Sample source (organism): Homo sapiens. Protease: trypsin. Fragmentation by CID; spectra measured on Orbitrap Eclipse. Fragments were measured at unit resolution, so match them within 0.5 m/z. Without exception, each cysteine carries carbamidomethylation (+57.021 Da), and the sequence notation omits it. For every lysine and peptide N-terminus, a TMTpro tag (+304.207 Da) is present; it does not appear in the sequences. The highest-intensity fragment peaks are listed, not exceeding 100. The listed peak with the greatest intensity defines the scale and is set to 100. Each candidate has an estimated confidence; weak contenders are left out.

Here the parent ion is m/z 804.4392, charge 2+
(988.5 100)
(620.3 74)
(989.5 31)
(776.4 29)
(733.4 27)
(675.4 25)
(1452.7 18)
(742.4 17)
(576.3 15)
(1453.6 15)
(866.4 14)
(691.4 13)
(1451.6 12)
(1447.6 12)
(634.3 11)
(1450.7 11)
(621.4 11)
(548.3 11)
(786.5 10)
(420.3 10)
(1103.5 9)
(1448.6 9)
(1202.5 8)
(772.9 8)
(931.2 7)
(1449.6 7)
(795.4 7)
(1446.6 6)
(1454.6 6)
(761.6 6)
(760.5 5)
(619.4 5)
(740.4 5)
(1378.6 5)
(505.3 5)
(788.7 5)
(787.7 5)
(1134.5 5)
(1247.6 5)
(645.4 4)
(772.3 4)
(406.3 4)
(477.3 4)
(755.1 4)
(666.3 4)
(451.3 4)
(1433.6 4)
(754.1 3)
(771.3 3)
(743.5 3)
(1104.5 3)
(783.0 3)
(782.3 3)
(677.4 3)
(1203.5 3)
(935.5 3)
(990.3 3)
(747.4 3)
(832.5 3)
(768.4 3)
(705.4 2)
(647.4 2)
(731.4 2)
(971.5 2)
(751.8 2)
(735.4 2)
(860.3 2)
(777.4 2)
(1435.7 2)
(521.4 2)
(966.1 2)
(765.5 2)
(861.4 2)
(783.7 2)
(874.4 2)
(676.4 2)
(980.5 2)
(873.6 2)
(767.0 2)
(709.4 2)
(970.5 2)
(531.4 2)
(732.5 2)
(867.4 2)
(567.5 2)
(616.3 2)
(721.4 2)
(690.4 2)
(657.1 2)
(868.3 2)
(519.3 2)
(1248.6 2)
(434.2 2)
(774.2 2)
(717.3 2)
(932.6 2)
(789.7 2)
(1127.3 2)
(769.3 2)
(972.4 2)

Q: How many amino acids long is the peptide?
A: 12 residues.

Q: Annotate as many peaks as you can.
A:
988.5 b6
620.3 y6
989.5 b6 iso1
776.4 b4
733.4 y7
621.4 y6 iso1
420.3 b1
1103.5 b7
505.3 y5
1247.6 b9
1433.6 b11
1104.5 b7 iso1
832.5 y8
777.4 b4 iso1
1248.6 b9 iso1

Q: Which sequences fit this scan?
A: DAVWVLDSGSVR [95%]

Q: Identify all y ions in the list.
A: y5, y6, y7 and y8.

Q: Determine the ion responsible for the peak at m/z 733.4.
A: Peak at m/z 733.4, assigned y7: the last 7 residues (LDSGSVR), charge 1+.